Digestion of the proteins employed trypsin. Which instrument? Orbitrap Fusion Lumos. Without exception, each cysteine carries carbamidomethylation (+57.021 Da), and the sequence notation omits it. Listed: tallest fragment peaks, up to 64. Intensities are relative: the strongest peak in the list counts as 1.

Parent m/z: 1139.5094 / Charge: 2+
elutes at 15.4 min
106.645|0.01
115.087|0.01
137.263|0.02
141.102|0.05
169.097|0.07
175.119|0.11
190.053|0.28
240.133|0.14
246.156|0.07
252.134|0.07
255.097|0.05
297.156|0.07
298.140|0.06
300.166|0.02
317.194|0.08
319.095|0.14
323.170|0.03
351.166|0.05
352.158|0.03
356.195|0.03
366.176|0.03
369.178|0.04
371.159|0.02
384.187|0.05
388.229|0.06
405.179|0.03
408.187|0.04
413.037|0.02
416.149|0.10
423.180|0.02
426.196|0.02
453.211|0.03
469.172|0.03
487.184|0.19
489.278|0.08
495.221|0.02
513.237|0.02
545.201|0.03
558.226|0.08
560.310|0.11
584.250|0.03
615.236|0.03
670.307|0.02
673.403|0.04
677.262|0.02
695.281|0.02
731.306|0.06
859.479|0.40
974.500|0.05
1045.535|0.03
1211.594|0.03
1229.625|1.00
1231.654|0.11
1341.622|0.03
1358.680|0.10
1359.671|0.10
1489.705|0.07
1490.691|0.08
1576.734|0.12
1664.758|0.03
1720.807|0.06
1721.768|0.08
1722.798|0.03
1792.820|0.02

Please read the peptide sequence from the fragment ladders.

From precursor m/z 1139.5094 and charge 2+, the neutral mass comes to 2277.004 Da.

y series, C-terminal end first, starting from the mass of water plus a proton (19.018):
y1 175.119: +156.101 = R
y2 246.156: +71.037 = A
y3 317.194: +71.038 = A
y4 388.229: +71.035 = A
y5 489.278: +101.049 = T
y6 560.310: +71.032 = A
y7 673.403: +113.093 = L/I
y8 859.479: +186.076 = W
y9 974.500: +115.021 = D
y10 1045.535: +71.035 = A
y12 1229.625: +184.090 = tentatively P + S, order unknown
y13 1358.680: +129.055 = E
y14 1489.705: +131.025 = M
y15 1576.734: +87.029 = S
y17 1720.807: +144.073 = tentatively G + S, order unknown
Delta mass, final y ion to intact peptide (MH+): 557.20 = an unread stretch

b ladder (N-terminus first), start = proton (1.007):
b1 190.053: +189.046 = M(+15.99) with the terminal +42.01
b2 319.095: +129.042 = E
b3 416.149: +97.054 = P
b4 487.184: +71.035 = A
b5 558.226: +71.042 = A
b6 615.236: +57.010 = G

From b 615.236, y 1576.734 and the neutral mass: 87.05 = S

The steps fix [+42.0106]-M[+15.9949]EPAAGSSME[184.090]ADWLATAAAR, where a mass stands for residues that they leave open. I and L are not distinguished.

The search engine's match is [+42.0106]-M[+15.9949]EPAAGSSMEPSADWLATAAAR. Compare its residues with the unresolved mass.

The gap of 184.090 is PS, calculated 184.085.
Its calculated mass is 2277.004 Da, and the precursor gives 2277.004.

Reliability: 0.99
Explained peaks:
  141.102 internal-PA-CO
  169.097 internal-PA
  175.119 y1
  190.053 b1
  240.133 internal-PAA
  246.156 y2
  255.097 b2-CH4SO
  297.156 internal-PAAG
  298.140 internal-EPA
  300.166 y3-NH3
  317.194 y3
  319.095 b2
  369.178 internal-EPAA
  384.187 internal-PAAGS
  388.229 y4
  416.149 b3
  469.172 b4-H2O
  487.184 b4
  489.278 y5
  558.226 b5
  560.310 y6
  615.236 b6
  673.403 y7
  859.479 y8
  974.500 y9
  1045.535 y10
  1229.625 y12
  1341.622 y13-NH3
  1358.680 y13
  1489.705 y14
  1576.734 y15
  1720.807 y17